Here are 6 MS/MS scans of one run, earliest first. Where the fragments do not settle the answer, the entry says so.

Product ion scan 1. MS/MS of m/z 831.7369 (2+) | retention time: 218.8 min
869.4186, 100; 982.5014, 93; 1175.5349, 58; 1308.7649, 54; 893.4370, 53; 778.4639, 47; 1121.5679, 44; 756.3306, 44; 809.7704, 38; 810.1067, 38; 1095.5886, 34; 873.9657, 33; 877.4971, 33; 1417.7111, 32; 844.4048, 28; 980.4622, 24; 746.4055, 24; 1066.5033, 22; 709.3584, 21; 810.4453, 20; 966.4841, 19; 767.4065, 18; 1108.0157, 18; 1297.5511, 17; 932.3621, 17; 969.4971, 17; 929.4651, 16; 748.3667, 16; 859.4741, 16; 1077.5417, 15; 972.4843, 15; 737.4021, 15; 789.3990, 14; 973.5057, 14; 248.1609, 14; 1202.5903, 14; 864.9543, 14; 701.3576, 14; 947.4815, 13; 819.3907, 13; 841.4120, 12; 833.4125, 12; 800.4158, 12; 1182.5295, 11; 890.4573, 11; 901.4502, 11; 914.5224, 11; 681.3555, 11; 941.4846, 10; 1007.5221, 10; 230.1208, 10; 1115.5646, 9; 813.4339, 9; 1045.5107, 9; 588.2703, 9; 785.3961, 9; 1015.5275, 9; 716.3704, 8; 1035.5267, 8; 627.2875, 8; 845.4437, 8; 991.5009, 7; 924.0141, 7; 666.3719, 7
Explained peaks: no assignments
Top hit: unidentified

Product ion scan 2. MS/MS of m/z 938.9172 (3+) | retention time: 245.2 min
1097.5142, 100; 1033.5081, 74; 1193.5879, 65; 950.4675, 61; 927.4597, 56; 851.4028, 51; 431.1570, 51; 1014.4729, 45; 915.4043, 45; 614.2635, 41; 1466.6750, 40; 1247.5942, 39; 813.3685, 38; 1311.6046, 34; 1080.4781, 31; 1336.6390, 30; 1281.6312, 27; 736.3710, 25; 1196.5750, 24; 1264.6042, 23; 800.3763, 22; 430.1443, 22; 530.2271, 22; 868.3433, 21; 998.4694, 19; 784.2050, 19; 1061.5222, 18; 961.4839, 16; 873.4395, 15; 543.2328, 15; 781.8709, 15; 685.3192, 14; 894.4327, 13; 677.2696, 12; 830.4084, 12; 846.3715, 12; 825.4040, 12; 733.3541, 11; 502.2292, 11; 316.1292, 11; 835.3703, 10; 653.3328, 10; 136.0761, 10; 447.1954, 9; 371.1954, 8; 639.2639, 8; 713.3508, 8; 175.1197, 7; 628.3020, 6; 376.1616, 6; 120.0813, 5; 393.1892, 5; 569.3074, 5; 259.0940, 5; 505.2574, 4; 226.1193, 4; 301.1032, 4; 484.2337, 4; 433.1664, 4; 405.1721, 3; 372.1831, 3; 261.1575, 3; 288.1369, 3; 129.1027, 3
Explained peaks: no assignments
Top hit: unknown

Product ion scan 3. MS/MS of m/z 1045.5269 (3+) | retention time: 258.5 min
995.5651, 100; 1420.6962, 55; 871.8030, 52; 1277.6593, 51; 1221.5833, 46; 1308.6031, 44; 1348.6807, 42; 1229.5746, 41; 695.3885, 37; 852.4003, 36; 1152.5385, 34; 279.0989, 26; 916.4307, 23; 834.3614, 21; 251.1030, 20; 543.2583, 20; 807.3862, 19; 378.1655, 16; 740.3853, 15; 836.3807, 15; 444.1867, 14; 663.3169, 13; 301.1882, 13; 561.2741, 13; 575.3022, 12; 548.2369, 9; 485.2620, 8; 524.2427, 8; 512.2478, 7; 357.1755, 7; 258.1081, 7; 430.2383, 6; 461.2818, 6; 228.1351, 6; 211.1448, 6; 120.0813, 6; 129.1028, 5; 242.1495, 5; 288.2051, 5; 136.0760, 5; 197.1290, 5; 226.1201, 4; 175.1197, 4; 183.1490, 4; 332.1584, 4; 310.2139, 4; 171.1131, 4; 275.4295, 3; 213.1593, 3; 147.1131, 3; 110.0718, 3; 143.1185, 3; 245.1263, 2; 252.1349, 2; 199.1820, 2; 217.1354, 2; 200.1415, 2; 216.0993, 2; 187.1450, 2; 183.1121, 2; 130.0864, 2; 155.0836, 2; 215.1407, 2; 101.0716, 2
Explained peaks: no assignments
Top hit: unassigned

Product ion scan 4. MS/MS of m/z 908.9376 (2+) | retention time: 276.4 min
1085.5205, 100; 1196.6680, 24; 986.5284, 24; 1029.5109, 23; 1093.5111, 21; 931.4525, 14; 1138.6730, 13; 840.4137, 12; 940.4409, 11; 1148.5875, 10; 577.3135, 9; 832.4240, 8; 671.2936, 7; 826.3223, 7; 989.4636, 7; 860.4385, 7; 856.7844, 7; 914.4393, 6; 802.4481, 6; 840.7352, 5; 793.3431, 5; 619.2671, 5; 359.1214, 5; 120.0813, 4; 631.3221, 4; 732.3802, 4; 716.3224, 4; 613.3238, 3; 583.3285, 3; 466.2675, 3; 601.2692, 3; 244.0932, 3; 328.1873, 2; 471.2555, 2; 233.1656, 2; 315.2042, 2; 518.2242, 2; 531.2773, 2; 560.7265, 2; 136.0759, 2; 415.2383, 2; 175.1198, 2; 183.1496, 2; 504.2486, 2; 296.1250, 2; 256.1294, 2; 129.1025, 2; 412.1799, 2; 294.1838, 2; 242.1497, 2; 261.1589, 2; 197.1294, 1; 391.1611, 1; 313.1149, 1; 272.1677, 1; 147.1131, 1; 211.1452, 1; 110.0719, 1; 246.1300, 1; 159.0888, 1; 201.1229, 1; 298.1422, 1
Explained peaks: no assignments
Top hit: none found

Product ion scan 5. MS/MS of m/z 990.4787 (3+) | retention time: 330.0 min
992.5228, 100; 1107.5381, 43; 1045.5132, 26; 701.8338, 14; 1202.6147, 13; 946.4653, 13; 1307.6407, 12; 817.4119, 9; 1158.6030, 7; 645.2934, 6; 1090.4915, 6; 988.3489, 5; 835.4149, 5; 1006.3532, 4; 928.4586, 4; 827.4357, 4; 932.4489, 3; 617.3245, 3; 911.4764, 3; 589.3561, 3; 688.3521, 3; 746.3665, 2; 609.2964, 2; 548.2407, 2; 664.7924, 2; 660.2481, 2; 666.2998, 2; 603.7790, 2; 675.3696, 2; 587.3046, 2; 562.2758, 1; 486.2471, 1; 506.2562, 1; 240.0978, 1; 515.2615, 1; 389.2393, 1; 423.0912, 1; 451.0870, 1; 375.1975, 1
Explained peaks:
375.20 → y3 +AER
617.32 → y5 +LE
746.37 → y6 +E
817.41 → y7 +A
946.47 → y8 +E
1045.51 → y9 +V
1158.60 → y10 +I
515.26 → b5
928.46 → y16-NH3^2+
Top hit: AAESRPGIEEGDDLLEEIVEAELEAER
Chance of being right: 90%
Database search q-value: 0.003

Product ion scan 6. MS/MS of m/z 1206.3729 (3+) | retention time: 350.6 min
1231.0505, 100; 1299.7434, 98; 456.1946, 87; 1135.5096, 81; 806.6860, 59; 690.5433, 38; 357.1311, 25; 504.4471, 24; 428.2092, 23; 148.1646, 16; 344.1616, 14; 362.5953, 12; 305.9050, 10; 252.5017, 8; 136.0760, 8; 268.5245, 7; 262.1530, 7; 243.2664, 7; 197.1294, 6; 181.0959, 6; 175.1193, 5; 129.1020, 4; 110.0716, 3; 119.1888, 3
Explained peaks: no assignments
Top hit: no confident match

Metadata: Organisms in this study: Homo sapiens and Toxoplasma gondii RH. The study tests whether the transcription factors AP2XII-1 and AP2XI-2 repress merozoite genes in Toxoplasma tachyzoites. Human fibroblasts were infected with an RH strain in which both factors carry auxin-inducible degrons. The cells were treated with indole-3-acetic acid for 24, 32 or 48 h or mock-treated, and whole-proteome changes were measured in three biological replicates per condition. Infected human fibroblasts were lysed in cell lysis buffer. Proteins were stacked on a NuPAGE gel and digested in-gel with trypsin. NanoLC-MS/MS used a 200 cm µPAC column, a 360-min gradient and a Q Exactive HF. For digestion, trypsin was used. Mass spectrometer: Q Exactive HF.